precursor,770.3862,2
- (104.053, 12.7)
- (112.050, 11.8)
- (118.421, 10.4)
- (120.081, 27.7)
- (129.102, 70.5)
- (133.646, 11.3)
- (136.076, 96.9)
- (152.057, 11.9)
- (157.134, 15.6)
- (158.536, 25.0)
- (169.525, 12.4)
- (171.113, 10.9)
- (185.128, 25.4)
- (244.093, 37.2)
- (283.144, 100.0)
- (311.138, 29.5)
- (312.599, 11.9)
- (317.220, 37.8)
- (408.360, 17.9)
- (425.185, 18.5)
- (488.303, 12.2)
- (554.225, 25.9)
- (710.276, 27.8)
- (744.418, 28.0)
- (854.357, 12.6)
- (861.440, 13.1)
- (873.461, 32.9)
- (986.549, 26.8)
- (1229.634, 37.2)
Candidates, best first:
1. YFNELEAENIKGL (99%)
Chemical formula: C70H106N16O23
Theoretical neutral mass: 1538.7617 Da
Precursor error: -2.5 ppm
Protein: Glucosamine-6-phosphate deaminase (nagB, P0A760)
Position in protein: 254-266
Species: Escherichia coli
Precursor neutral mass: 1538.758 Da
Residues whose order the peaks leave open: Y1-F2, A7-I10, K11-L13
Labelled peaks:
317.220: y3 +KGL
744.418: y7
873.461: y8 +E
986.549: y9 +L
1229.634: y11 +NE
311.138: b2 +YF
425.185: b3 +N
554.225: b4 +E
171.113: y2-H2O
283.144: a2
244.093: int NE
120.081: Imm-F
136.076: Imm-Y

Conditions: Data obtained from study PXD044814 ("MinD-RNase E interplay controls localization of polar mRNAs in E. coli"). Sample species: Escherichia coli. Sample conditions: strain: chi1488 (minicell-producing); material: minicells (cell poles); extract: anti-GFP pull-down of MS2-GFP-bound RNA, on-bead tryptic digest. The proteins underwent trypsin digestion. Source instrument: Q Exactive Plus. Fragments with a clear isotope pattern were recalculated as singly charged ions.